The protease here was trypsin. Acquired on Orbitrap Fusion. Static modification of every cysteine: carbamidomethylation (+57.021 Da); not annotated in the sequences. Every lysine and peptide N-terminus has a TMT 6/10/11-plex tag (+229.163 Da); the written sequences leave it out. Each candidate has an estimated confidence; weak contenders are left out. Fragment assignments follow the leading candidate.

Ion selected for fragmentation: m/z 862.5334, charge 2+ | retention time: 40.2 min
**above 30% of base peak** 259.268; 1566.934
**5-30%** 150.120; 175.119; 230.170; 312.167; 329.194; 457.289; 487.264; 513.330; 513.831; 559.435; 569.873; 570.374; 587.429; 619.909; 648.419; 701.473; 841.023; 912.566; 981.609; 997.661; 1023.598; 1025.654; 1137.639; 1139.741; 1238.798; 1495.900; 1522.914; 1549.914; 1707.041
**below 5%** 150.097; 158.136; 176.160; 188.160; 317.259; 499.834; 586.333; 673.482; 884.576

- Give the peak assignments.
  - 175.119: y1 +R
- 329.194: y3 +PG
- 487.264: y5 +GT
- 586.333: y6 +V
- 1023.598: y10
- 1137.639: y11 +N
- 587.429: b1 +K
- 701.473: b2 +N
- 912.566: b4 +PN
- 1025.654: b5 +I
- 569.873: b6^2+ +I
- 312.167: y3-NH3
- 559.435: a1
- 673.482: a2
- 884.576: a4
- 997.661: a5
- 230.170: cleaved tag

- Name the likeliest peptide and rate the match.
  1) KNPNIIVGTPGR (99%)

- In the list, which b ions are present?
  b1, b2, b4, b5 and b6.

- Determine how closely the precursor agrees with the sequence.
  That is an error of +0.7 ppm, since the calculated m/z is 862.5328.

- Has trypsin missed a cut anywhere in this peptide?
  1: after K1.

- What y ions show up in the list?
  y1, y3, y5, y6, y10 and y11.